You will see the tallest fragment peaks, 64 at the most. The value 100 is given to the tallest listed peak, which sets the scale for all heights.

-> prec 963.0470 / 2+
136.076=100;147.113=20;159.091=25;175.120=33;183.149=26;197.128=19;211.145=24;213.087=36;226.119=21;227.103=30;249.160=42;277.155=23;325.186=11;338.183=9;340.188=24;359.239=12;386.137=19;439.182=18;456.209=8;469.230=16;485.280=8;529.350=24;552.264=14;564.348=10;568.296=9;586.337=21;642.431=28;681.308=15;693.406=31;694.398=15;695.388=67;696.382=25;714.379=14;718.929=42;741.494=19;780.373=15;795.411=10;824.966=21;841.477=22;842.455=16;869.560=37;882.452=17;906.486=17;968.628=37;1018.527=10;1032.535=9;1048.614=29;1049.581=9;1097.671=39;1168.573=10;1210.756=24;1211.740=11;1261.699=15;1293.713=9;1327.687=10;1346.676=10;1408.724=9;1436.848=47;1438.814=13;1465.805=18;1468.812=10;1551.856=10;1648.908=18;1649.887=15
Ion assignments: {"175.120": "y1 +R", "359.239": "y3 +AI", "529.350": "y5 +GL", "642.431": "y6 +L", "741.494": "y7 +V", "869.560": "y8 +Q", "968.628": "y9 +V", "1097.671": "y10 +E", "1210.756": "y11 +L", "1436.848": "y13 +PE", "718.929": "y13^2", "824.966": "y15^2 +PD", "277.155": "b2 +IY", "249.160": "a2", "213.087": "PD internal", "227.103": "PE internal", "340.188": "PEL internal", "439.182": "PDPE internal", "469.230": "PELE internal", "552.264": "PDPEL internal", "568.296": "PELEV internal", "681.308": "PDPELE internal", "136.076": "imm. Y"}
Peptide: IYPDPELEVQVLGLAIR, 90%
Mods: none
Elemental formula: C89H145N21O26
Precursor mass error: +6.5 ppm
Share of listed intensity explained: 50%
Source protein: TNF receptor-associated factor 4 (Traf4, Q61382)
Residues: 66-82
Precursor neutral mass: 1924.079 Da
Order not fixed by the main ion series: I1-Y2, P3-D4, P5-E6, G13-L14, A15-I16

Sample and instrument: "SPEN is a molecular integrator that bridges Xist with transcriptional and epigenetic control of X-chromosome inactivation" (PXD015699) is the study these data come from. The sample was obtained from Mus musculus. Sample conditions: material: nuclear extract; extract: GFP-trap immunoprecipitate. For digestion, trypsin was used. For these measurements the instrument was Q Exactive HF-X and fragmentation was done by HCD.